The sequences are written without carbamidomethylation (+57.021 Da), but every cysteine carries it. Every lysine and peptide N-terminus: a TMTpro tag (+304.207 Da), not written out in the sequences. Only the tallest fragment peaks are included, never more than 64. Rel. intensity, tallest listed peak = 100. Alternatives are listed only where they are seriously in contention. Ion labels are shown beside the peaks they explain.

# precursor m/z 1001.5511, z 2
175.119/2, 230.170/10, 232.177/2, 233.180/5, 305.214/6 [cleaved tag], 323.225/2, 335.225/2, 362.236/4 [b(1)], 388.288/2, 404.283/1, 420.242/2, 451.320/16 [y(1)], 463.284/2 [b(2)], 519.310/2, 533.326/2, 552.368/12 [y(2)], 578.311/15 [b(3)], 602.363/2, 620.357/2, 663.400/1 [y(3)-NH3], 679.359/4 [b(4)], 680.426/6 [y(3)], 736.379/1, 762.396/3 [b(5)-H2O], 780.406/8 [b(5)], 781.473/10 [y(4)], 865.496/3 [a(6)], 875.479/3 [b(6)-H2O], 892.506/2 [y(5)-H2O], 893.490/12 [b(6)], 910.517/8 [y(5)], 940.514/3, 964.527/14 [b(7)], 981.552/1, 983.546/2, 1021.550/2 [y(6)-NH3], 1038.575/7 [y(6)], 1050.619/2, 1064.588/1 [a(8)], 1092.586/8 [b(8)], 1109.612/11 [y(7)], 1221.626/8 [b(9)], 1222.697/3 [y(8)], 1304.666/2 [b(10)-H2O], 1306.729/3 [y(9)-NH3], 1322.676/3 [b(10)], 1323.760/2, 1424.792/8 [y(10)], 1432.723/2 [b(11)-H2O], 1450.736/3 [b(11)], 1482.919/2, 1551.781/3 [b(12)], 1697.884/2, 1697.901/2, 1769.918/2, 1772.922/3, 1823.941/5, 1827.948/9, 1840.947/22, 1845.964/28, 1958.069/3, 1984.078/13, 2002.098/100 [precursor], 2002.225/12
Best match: GTDTTLAQETQTK (secure, 99%)
Formula: C72[13C]14H146N18[15N]4O31
Calculated monoisotopic mass: 2001.0875 Da
Explained intensity: 66%
Cleavages seen: 12 of 12
Organism: Python bivittatus
Residues whose order the peaks leave open: none

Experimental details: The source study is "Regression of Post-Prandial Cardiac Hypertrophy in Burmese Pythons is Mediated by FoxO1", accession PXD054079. The sample is from Python bivittatus. Sample details: material: heart ventricle tissue; mixed: pooled feeding timepoints (TMT multiplex). enzyme=trypsin. Acquisition instrument: Q Exactive HF-X. Multiply charged fragments may be listed at their singly charged m/z, since the data were charge-deconvoluted.